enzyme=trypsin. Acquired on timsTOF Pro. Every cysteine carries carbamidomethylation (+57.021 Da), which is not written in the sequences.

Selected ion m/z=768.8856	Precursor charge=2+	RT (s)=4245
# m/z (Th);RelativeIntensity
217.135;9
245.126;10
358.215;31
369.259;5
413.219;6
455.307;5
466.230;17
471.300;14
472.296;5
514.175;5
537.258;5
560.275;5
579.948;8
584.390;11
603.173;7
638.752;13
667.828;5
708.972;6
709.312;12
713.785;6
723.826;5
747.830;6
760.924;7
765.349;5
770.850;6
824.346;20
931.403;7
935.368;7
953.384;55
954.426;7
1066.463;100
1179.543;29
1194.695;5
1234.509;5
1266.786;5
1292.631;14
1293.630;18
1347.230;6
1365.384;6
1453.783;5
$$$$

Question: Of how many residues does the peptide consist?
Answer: Residue count: 13.

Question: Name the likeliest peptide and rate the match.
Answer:
  MIIIIEDQDGFDK - 0.99

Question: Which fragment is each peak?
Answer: 466.230 y(4); 709.312 y(6); 824.346 y(7); 953.384 y(8); 1066.463 y(9); 1179.543 y(10); 1292.631 y(11); 358.215 b(3); 471.300 b(4); 584.390 b(5); 935.368 y(8)-18; 217.135 a(2); 1293.630 y(11) iso1